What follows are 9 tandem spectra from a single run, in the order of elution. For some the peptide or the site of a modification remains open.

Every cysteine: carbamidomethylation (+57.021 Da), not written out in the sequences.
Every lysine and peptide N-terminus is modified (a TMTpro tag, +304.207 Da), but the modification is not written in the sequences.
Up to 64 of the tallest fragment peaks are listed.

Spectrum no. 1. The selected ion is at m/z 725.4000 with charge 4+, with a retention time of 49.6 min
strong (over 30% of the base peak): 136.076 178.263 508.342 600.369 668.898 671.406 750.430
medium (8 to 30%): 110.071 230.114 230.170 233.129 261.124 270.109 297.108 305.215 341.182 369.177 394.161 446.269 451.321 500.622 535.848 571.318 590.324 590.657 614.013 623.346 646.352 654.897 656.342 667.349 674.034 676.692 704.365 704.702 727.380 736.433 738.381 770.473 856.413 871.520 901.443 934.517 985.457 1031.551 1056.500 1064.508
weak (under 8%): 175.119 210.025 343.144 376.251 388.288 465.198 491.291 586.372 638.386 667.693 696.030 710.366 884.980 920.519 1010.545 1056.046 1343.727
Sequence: AYVKEHYPN[+0.9840]GVCTVYGK
Reliability: high
Competing matches: -
Protein: F-actin-capping protein subunit alpha-2 (Capza2, P47754)
Position in protein: 130-146
Order taken from the database: Y2-V3, P8-N9
Peak annotations: 110.071 -> immonium H | 136.076 -> immonium Y | 233.129 -> YP-CO internal | 261.124 -> YP internal | 270.109 -> PN[+0.9840]G internal | 305.215 -> whole tag | 369.177 -> PN[+0.9840]GV internal | 376.251 -> b1 | 446.269 -> b6^3 | 451.321 -> y1 | 500.622 -> b7^3 | 508.342 -> y2 | 535.848 -> b4^2 | 571.318 -> b9^3 | 590.324 -> b10^3 | 590.657 -> b10^3 isotope | 600.369 -> b5^2 | 623.346 -> b11^3 | 638.386 -> b3 | 668.898 -> b6^2 | 671.406 -> y3 | 676.692 -> b12^3 | 710.366 -> b13^3 | 750.430 -> b7^2 | 770.473 -> y4 | 871.520 -> y5 | 884.980 -> b10^2 | 934.517 -> b11^2 | 1031.551 -> y6 | 1056.046 -> b13-H2O^2

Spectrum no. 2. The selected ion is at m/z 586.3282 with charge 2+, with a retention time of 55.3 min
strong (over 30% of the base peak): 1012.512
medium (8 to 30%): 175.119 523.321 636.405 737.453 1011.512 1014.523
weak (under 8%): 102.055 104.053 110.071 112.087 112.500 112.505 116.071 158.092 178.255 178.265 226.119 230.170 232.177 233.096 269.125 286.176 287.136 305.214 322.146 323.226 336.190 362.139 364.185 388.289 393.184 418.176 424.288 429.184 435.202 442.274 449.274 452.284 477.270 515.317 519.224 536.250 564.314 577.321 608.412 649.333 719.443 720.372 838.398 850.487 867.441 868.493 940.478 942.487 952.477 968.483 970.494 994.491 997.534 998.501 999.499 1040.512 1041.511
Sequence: FAITMER
Reliability: very high
Competing matches: -
Protein: Succinate--CoA ligase [ADP-forming] subunit beta, mitochondrial (Sucla2, Q9Z2I9)
Position in protein: 169-175
Order taken from the database: none
Peak annotations: 102.055 -> immonium E | 104.053 -> immonium M | 112.087 -> immonium R-NH3 | 158.092 -> y1-NH3 | 175.119 -> y1 | 286.176 -> AIT internal | 287.136 -> y2-NH3 | 305.214 -> whole tag | 362.139 -> TME internal | 418.176 -> y3-NH3 | 424.288 -> a1 | 435.202 -> y3 | 452.284 -> b1 | 519.224 -> y4-NH3 | 523.321 -> b2 | 536.250 -> y4 | 577.321 -> parent-H2O^2 | 608.412 -> a3 | 636.405 -> b3 | 649.333 -> y5 | 719.443 -> b4-H2O | 720.372 -> y6 | 737.453 -> b4 | 850.487 -> b5-H2O | 868.493 -> b5 | 997.534 -> b6

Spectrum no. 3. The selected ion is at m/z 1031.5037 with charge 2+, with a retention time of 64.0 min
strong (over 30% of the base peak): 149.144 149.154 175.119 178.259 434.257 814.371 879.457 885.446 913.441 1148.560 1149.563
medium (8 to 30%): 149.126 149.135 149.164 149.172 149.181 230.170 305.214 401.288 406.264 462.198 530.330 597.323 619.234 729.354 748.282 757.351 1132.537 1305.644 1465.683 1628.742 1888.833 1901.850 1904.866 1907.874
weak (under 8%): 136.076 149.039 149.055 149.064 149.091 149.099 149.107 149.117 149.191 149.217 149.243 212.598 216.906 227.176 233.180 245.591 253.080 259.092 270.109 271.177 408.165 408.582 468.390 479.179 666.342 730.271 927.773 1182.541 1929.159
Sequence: EYCGVPGDGYEELIR isolated at M+1
Reliability: very high
Competing matches: -
Protein: Protein AMBP (Ambp, Q07456)
Position in protein: 334-348
Order taken from the database: P6-D8, G9-E11
Peak annotations: 136.076 -> immonium Y | 175.119 -> y1 | 227.176 -> LI internal | 259.092 -> EE internal | 270.109 -> PGD internal | 271.177 -> y2-NH3 | 305.214 -> whole tag | 401.288 -> y3 | 406.264 -> a1 | 434.257 -> b1 | 479.179 -> GYEE internal | 530.330 -> y4 | 597.323 -> b2 | 619.234 -> PGDGYE internal | 729.354 -> a3 | 757.351 -> b3 | 814.371 -> b4 | 879.457 -> y7 | 885.446 -> a5 | 913.441 -> b5 | 1148.560 -> y10 | 1149.563 -> y10 isotope | 1182.541 -> b8

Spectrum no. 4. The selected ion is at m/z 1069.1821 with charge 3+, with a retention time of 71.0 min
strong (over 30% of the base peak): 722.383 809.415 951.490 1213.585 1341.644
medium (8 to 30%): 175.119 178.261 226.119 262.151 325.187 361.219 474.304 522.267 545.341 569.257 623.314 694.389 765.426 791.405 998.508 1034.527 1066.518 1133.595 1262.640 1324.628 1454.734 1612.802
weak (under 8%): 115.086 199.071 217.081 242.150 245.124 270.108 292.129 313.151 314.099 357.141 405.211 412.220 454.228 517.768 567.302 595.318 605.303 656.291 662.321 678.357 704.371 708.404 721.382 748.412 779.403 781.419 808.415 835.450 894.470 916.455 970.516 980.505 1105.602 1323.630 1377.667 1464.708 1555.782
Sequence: GCTVSPQVEDSEGTIQFDGEGYALVSR
Reliability: very high
Competing matches: -
Protein: Laminin subunit alpha-2 (Lama2, Q60675)
Position in protein: 2323-2349
Order taken from the database: G1-C2, P6-Q7
Peak annotations: 175.119 -> y1 | 199.071 -> SE-H2O internal | 217.081 -> SE internal | 226.119 -> PQ internal | 242.150 -> IQ internal | 245.124 -> y2-NH3 | 262.151 -> y2 | 292.129 -> GYA internal | 313.151 -> SPQ internal | 325.187 -> PQV internal | 361.219 -> y3 | 405.211 -> GYAL internal | 412.220 -> VSPQ internal | 454.228 -> PQVE internal | 474.304 -> y4 | 522.267 -> b2 | 545.341 -> y5 | 569.257 -> PQVED internal | 595.318 -> a3 | 605.303 -> b3-H2O | 623.314 -> b3 | 656.291 -> PQVEDS internal | 662.321 -> y12-H2O^2 | 694.389 -> a4 | 704.371 -> b4-H2O | 708.404 -> y6 | 722.383 -> b4 | 765.426 -> y7 | 781.419 -> a5 | 791.405 -> b5-H2O | 809.415 -> b5 | 894.470 -> y8 | 951.490 -> y9 | 1034.527 -> b7 | 1066.518 -> y10 | 1105.602 -> a8 | 1133.595 -> b8 | 1213.585 -> y11 | 1262.640 -> b9 | 1323.630 -> y12-H2O | 1324.628 -> y12-NH3 | 1341.644 -> y12 | 1377.667 -> b10 | 1454.734 -> y13 | 1464.708 -> b11 | 1555.782 -> y14 | 1612.802 -> y15

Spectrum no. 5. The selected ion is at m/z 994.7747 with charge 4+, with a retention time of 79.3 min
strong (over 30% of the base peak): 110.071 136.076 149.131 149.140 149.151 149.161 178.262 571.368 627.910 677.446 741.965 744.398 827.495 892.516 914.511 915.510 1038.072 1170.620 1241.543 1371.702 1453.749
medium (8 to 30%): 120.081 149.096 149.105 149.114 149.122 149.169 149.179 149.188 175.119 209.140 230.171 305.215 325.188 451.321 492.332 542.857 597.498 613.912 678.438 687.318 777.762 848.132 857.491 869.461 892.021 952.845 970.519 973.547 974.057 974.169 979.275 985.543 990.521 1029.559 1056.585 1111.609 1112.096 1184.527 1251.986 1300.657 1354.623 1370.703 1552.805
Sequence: FKVTGLVEGNEYEFHVM[+15.9949]AENAAGIGPASGISR isolated at M+1
Reliability: high
Competing matches: FKVTGLVEGNEYEFH[+15.9949]VMAENAAGIGPASGISR isolated at M+1 (very low)
These differ only in where the modification sits.
Protein: Titin (Ttn, A2ASS6)
Position in protein: 30001-30032
Order taken from the database: F1-V3, G9-N10, H15-M17, A18-E19, G25-S31
Peak annotations (best match): 110.071 -> immonium H | 120.081 -> immonium F | 136.076 -> immonium Y | 175.119 -> y1 | 305.215 -> whole tag | 325.188 -> GIGP internal | 492.332 -> b3^2 | 542.857 -> b4^2 | 571.368 -> b5^2 | 627.910 -> b6^2 | 677.446 -> b7^2 | 741.965 -> b8^2 | 744.398 -> y8 | 827.495 -> b10^2 | 857.491 -> y9 | 892.021 -> b11^2 | 892.516 -> b11^2 isotope | 914.511 -> y10 | 915.510 -> y10 isotope | 973.547 -> b12^2 | 974.057 -> b12^2 isotope | 985.543 -> y11 | 1029.559 -> b13-NH3^2 | 1038.072 -> b13^2 | 1056.585 -> y12 | 1111.609 -> b14^2 | 1170.620 -> y13 | 1370.703 -> y15 | 1371.702 -> y15 isotope | 1453.749 -> y16-CH4SO | 1552.805 -> y17-CH4SO

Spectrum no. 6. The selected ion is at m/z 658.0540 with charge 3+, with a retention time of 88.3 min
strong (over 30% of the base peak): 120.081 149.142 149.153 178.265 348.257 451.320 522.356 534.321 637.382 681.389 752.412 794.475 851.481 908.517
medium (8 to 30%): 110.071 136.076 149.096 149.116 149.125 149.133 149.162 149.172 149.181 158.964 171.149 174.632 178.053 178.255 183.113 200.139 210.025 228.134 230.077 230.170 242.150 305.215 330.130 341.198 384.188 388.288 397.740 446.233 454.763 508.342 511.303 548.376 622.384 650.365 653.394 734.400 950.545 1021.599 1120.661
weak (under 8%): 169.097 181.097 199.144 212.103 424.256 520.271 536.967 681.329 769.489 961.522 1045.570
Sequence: TQFLNIVVDDAK isolated at M+1
Reliability: very high
Competing matches: -
Protein: Interferon gamma inducible protein 47 (Ifi47, Q99M59)
Position in protein: 397-408
Order taken from the database: T1-Q2
Peak annotations: 120.081 -> immonium F | 171.149 -> VV-CO internal | 199.144 -> VV internal | 200.139 -> LN-CO internal | 228.134 -> LN internal | 305.215 -> whole tag | 330.130 -> VDD internal | 451.320 -> y1 | 522.356 -> y2 | 534.321 -> b2 | 637.382 -> y3 | 653.394 -> a3 | 681.389 -> b3 | 734.400 -> y4-H2O | 752.412 -> y4 | 794.475 -> b4 | 851.481 -> y5 | 908.517 -> b5 | 950.545 -> y6 | 1021.599 -> b6 | 1120.661 -> b7

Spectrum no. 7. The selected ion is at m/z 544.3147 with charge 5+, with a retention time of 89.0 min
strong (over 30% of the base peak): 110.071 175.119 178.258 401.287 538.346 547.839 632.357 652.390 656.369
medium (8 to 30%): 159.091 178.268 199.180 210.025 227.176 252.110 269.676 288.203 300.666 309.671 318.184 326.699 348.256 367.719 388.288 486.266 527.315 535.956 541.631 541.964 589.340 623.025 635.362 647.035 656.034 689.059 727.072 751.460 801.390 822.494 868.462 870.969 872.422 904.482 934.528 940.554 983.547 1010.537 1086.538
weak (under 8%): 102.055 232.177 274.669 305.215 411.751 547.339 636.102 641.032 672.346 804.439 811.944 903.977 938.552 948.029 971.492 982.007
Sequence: KLEDLRSEWEAVNHLLR isolated at M+1
Reliability: very high
Competing matches: -
Protein: Dystrophin (Dmd, P11531)
Position in protein: 2395-2411
Order taken from the database: K1-D4, L5-E8
Peak annotations: 102.055 -> immonium E | 110.071 -> immonium H | 159.091 -> immonium W | 175.119 -> y1 | 199.180 -> LL-CO internal | 227.176 -> LL internal | 252.110 -> NH internal | 269.676 -> y4^2 | 288.203 -> y2 | 305.215 -> whole tag | 318.184 -> y5-NH3^2 | 326.699 -> y5^2 | 367.719 -> y6-NH3^2 | 401.287 -> y3 | 411.751 -> y7^2 | 486.266 -> LRSE internal | 527.315 -> b8^3 | 538.346 -> y4 | 541.631 -> y13^3 | 541.964 -> y13^3 isotope | 547.839 -> b4^2 | 589.340 -> b9^3 | 632.357 -> b10^3 | 635.362 -> y5-NH3 | 652.390 -> y5 | 656.034 -> b11^3 | 656.369 -> b11^3 isotope | 689.059 -> b12^3 | 727.072 -> b13^3 | 751.460 -> y6 | 811.944 -> y13^2 | 822.494 -> y7 | 948.029 -> b10^2 | 982.007 -> y16-NH3^2 | 983.547 -> b11^2

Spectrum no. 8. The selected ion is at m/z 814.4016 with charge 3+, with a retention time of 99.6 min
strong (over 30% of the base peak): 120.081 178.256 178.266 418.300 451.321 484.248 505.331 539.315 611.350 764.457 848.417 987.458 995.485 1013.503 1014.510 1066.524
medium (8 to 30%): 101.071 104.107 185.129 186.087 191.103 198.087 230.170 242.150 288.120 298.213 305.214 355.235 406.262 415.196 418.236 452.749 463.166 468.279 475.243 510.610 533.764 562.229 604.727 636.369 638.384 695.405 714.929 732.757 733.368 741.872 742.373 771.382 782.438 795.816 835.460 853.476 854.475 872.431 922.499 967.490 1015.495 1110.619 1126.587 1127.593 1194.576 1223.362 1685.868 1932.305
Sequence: TVMDD[-18.0106]FAQFLDTCCK
Reliability: low
Competing matches: TVMD[-18.0106]DFAQFLDTCCK (low)
These differ only in where the modification sits.
Protein: Albumin (Alb, P07724)
Position in protein: 570-584
Peak annotations (best match): 101.071 -> immonium Q | 120.081 -> immonium F | 305.214 -> whole tag | 406.262 -> b1 | 451.321 -> y1 | 505.331 -> b2 | 611.350 -> y2 | 636.369 -> b3 | 771.382 -> y3 | 848.417 -> b5 | 872.431 -> y4 | 967.490 -> a6 | 987.458 -> y5 | 995.485 -> b6 | 1066.524 -> b7 | 1194.576 -> b8

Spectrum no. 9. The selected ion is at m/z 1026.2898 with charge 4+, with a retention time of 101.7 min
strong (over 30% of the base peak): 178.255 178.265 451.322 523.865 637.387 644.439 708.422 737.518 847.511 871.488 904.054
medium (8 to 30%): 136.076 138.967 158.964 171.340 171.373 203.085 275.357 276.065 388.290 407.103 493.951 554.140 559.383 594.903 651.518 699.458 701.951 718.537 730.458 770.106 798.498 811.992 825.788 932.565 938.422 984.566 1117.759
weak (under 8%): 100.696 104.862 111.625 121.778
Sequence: KPVIAAVN[+0.9840]GYALGGGCELAM[+15.9949]MCDIIYAGEK isolated at M+1
Reliability: high
Competing matches: -
Protein: Enoyl-CoA hydratase, mitochondrial (Echs1, Q8BH95)
Position in protein: 128-157
Order taken from the database: P2-I4, G14-I24, G28-E29
Peak annotations: 136.076 -> immonium Y | 276.065 -> CD internal | 407.103 -> MCD internal | 451.322 -> y1 | 523.865 -> b4^2 | 554.140 -> M[+15.9949]MCD internal | 559.383 -> b5^2 | 594.903 -> b6^2 | 637.387 -> y3 | 644.439 -> b7^2 | 701.951 -> b8^2 | 708.422 -> y4 | 730.458 -> b9^2 | 737.518 -> b1 | 811.992 -> b10^2 | 847.511 -> b11^2 | 871.488 -> y5 | 904.054 -> b12^2 | 932.565 -> b13^2 | 984.566 -> y6 | 1117.759 -> b5

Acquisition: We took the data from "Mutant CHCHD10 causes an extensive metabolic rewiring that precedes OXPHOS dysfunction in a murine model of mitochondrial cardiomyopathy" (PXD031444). Biological source: Mus musculus. Digestion was done with trypsin. Spectra were acquired by HCD fragmentation; the instrument was Orbitrap Fusion Lumos.